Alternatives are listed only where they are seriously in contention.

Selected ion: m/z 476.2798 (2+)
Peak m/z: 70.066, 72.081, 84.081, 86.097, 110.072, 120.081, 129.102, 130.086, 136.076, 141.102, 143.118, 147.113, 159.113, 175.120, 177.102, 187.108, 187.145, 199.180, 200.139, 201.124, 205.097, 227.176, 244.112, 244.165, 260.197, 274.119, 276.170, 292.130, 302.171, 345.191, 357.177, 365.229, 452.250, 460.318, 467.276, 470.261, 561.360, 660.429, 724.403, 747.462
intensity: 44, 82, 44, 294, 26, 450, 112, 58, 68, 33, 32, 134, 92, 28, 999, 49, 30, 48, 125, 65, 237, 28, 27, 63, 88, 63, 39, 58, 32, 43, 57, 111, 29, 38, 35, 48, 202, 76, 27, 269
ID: GFSVTSILK
Posterior probability: 99%
Alternative assignments: none
Calculated mass: 950.5437 Da
Precursor error: +1.4 ppm
Share of listed intensity explained: 84%
Backbone bonds with an ion: 6 of 8
From protein: Uncharacterized protein (PSYICH_LOCUS15704, A0A9P0DBL2)
Residues: 484-492
Order taken from the database: G1-F2, S6-I7
Peak assignments: 72.08 (imm(V)), 84.08 (imm(K-NH3)), 86.10 (imm(L/I)), 120.08 (imm(F)), 129.10 (y1-H2O), 130.09 (y1-NH3), 147.11 (y1), 159.11 (internal-SV-CO), 177.10 (a2), 187.11 (internal-SV), 199.18 (internal-IL-CO), 201.12 (internal-VT), 205.10 (b2), 227.18 (internal-IL), 260.20 (y2), 274.12 (b3-H2O), 292.13 (b3), 302.17 (internal-TSI), 365.23 (y7-H2O++), 460.32 (y4), 467.28 (parent-H2O++), 561.36 (y5), 660.43 (y6), 747.46 (y7)

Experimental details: Organism of origin: Psylliodes chrysocephalus. Experimental condition: material: whole body, adult females (pool of 4). Proteins were cut into peptides with trypsin. Recorded with HCD fragmentation (instrument: Q Exactive).